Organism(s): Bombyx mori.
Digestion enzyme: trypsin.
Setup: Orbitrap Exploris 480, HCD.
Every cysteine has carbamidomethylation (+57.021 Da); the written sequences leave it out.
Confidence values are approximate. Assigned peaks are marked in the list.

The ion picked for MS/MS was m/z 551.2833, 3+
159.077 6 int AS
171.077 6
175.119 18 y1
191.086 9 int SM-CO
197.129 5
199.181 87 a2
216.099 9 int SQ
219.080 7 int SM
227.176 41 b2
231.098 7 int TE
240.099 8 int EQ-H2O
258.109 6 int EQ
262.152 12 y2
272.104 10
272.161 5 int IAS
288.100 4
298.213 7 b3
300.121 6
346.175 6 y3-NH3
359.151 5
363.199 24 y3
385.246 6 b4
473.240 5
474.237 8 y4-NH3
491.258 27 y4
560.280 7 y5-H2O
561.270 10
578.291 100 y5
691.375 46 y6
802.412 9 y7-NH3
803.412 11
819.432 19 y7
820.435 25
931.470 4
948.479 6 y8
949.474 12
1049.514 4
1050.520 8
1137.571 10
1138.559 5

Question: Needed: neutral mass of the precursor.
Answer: First m/z − 1.00728, then × 3: 1650.828 Da.

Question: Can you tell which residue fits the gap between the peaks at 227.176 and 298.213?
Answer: Gap of 71.037 observed, consistent with residue mass 71.037 for alanine (A).

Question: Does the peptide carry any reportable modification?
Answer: No reportable modification.

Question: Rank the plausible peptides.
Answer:
1. LIASMSTEQLSQTSR (confidence 0.99)

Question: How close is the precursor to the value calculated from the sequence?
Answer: From the calculated m/z, 551.2822, an error of +2.0 ppm follows.